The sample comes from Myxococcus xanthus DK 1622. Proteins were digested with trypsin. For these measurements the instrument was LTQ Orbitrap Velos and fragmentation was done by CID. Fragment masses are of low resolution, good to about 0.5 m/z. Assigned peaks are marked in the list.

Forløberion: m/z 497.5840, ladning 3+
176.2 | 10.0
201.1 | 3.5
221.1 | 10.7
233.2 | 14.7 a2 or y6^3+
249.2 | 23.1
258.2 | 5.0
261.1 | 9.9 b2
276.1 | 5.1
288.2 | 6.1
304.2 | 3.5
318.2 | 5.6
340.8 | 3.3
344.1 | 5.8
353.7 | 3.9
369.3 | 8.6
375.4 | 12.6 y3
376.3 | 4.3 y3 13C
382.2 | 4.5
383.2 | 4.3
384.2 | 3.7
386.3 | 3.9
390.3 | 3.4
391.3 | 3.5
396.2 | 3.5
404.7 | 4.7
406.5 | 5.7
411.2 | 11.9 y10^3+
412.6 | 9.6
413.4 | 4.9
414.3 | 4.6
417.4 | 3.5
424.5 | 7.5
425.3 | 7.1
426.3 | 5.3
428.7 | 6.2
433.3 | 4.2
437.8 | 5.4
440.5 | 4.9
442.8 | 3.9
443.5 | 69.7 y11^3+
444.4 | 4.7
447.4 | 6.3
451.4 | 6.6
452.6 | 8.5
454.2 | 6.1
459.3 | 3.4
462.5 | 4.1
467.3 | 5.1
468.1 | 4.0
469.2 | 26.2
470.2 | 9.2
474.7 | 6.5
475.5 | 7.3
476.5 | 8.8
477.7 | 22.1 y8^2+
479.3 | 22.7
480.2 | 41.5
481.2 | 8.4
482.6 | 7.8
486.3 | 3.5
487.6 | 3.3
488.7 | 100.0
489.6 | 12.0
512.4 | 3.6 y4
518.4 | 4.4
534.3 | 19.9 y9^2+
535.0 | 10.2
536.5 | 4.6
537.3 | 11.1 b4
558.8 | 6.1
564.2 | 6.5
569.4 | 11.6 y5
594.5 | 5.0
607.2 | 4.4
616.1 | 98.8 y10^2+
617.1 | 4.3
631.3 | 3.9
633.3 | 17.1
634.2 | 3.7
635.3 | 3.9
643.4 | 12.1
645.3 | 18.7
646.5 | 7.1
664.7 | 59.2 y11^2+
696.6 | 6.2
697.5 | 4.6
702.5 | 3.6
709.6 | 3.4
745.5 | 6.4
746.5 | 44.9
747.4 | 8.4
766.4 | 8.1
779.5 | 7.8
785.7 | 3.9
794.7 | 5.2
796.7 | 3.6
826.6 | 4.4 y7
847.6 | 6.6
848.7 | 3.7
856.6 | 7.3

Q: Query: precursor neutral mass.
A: The calculation (m/z − 1.00728) × 3 returns 1489.730 Da.

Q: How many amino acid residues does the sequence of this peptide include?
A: Peptide length = 12 residues.

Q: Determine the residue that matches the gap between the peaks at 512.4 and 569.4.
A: Peak-to-peak difference 57.0; matches glycine (G), residue mass 57.0.

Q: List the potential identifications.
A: YPYIQEQGHVTR
Probability correct: 99%